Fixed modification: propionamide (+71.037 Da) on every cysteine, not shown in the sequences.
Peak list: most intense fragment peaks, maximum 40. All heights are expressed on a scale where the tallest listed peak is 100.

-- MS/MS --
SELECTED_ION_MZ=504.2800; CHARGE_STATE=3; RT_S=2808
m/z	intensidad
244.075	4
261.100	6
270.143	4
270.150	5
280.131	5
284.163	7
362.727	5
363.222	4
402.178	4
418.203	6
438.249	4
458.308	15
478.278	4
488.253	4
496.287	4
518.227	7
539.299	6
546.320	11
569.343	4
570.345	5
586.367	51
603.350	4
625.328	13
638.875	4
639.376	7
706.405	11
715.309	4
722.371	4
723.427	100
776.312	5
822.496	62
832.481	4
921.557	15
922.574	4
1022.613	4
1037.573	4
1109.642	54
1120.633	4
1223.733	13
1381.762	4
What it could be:
  NCISTVVHQGLIR: 99%
Modifications: only the fixed ones
Elemental formula: C64H111N21O19S
Matched intensity: 71%
Bonds covered: 7 of 12
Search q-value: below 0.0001
Source protein: DNA-dependent protein kinase catalytic subunit (PRKDC, P78527)
Position in protein: 477-489
Fragment assignments:
y(4)+: 458.308
y(5)+: 586.367
y(6)+: 723.427
y(7)+: 822.496
y(8)+: 921.557
y(9)+: 1022.613
y(10)+: 1109.642
b(3)+: 402.178
y(5)-NH3+: 569.343
y(6)-NH3+: 706.405
y(10)-H2O++: 546.320
y(11)-NH3++: 603.350
a(2)+: 261.100

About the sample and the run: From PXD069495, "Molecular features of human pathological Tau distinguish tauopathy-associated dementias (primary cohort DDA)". The sample was prepared from Homo sapiens. The sample was digested using trypsin. The experiment used timsTOF Pro as its mass spectrometer.